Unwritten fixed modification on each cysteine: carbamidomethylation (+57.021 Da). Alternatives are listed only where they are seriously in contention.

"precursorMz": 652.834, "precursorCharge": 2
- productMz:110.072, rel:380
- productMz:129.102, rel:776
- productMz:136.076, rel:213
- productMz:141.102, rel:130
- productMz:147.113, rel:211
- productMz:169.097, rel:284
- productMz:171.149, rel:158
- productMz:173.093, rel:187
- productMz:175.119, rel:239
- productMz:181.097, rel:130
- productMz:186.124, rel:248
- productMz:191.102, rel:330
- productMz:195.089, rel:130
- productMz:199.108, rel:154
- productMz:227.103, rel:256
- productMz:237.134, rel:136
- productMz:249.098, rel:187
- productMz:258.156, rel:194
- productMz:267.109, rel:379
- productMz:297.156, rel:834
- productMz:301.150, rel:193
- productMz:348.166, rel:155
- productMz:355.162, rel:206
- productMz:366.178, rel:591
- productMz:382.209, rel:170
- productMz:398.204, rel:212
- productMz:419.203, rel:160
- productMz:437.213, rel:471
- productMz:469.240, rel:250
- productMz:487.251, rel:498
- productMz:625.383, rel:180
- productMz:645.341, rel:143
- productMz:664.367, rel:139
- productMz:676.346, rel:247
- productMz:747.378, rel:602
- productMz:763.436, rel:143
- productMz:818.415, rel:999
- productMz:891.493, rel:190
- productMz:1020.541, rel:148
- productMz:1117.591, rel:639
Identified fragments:
110.072,immonium H
141.102,int. AP-28
169.097,int. AP
173.093,y2-18
191.102,y2
237.134,int. HV
249.098,b2-18
267.109,b2
297.156,int. PAQ
301.150,y3-18
348.166,b3-18
366.178,b3
382.209,int. PAAAA
398.204,int. PAQT
419.203,b4-18
437.213,b4
469.240,y5-18
487.251,y5
676.346,b7
747.378,b8
818.415,b9
1020.541,y12-18
Putative peptide: EHVAPAAAAPAQTA (confidence 99%)
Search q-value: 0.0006
Organism: Brachypodium distachyon
Observed mass: 1303.653 Da
Specificity: one end was not made by the enzyme
Residues the ladder does not order: E1-H2, P5-A7, P10-Q12, T13-A14

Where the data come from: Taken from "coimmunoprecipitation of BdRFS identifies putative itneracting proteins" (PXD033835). The biological material was derived from Brachypodium distachyon. Conditions of this sample: material: leaf; health: healthy; extract: co-immunoprecipitation eluate, in-gel trypsin digest. The protease here was trypsin. Instrument of acquisition: Q Exactive HF. Processing: isotope clusters collapsed and converted to charge 1; other peaks left as measured.